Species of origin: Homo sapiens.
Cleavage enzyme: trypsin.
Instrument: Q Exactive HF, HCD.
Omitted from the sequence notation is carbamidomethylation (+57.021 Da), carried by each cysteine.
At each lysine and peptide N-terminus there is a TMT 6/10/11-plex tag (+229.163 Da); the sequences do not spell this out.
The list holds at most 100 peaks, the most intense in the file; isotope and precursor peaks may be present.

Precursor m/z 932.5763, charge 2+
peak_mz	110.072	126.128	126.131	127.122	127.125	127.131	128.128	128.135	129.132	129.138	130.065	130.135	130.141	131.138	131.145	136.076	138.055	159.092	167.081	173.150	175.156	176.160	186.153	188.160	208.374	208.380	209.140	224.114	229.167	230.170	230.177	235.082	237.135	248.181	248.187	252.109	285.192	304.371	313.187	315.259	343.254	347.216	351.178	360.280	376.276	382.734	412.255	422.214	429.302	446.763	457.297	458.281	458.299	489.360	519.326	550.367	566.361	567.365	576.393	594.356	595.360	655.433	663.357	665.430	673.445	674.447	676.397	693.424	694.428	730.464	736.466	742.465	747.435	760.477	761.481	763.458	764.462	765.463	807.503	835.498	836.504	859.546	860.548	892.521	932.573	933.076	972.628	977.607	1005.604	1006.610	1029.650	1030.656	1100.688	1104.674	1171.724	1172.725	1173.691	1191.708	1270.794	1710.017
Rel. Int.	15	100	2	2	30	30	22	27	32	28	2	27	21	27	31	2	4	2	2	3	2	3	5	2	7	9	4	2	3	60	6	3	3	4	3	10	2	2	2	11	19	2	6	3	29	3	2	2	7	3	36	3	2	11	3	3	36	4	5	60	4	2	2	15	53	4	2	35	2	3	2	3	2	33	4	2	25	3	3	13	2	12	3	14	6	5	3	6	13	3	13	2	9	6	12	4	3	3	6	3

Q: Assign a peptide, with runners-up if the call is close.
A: LNHVAAGLVSPSLK (high, 99%)

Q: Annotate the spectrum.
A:
ion	m/z
immonium H	110.072
tag reporter	126.128
tag reporter	126.131
tag reporter	127.122
tag reporter	127.125
tag reporter	127.131
tag reporter	128.128
tag reporter	128.135
tag reporter	129.132
tag reporter	129.138
tag reporter	130.135
tag reporter	130.141
tag reporter	131.138
tag reporter	131.145
int. HV-CO	209.140
int. NH-CO	224.114
cleaved tag	230.170
int. HV	237.135
int. NH	252.109
int. AAGL	313.187
a1	315.259
b1	343.254
int. NHV	351.178
y1	376.276
int. NHVA	422.214
a2	429.302
b7++	446.763
b2	457.297
b2 isotope	458.299
y2	489.360
a3	566.361
a3 isotope	567.365
y3	576.393
b3	594.356
b3 isotope	595.360
y4-H2O	655.433
a4	665.430
y4	673.445
y4 isotope	674.447
b4-NH3	676.397
b4	693.424
b4 isotope	694.428
a5	736.466
y5-H2O	742.465
b5-NH3	747.435
y5	760.477
y5 isotope	761.481
b5	764.462
b5 isotope	765.463
a6	807.503
b6	835.498
b6 isotope	836.504
y6	859.546
y6 isotope	860.548
b7	892.521
precursor++	932.573
precursor++ isotope	933.076
y7	972.628
a8	977.607
b8	1005.604
b8 isotope	1006.610
y8	1029.650
y8 isotope	1030.656
y9	1100.688
b9	1104.674
y10	1171.724
y10 isotope	1172.725
b10-H2O	1173.691
b10	1191.708
y11	1270.794

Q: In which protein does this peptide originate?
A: Serine/arginine-rich splicing factor 11 (SRSF11, Q05519), residues 198 to 211.

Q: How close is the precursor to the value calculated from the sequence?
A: Using the theoretical m/z of 932.5747, one obtains an error of +1.8 ppm.